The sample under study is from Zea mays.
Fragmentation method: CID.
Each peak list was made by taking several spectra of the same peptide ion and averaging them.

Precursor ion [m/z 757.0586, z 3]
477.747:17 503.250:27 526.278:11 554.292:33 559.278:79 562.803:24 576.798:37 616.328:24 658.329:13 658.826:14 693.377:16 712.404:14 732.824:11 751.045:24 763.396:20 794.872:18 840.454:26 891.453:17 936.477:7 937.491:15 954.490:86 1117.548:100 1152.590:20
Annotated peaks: 477.747: b8++; 503.250: y4; 526.278: b9++; 559.278: y9++; 576.798: b10++; 616.328: y5; 658.329: y11++; 658.826: y11++ iso1; 693.377: b6; 751.045: precursor-H2O+++; 763.396: y6; 840.454: b7; 891.453: y7; 936.477: b8-H2O; 954.490: b8; 1117.548: y9; 1152.590: b10
Peptide call: LEVHTLFNPTPEQFLEAQR
Conf.: very high, 99%
PTMs: none
Formula: C103H157N27O31
Intensity explained: 83%
Backbone bonds with an ion: 9 of 18
Residues the ladder does not order: L1-L6, P11-E12, E16-R19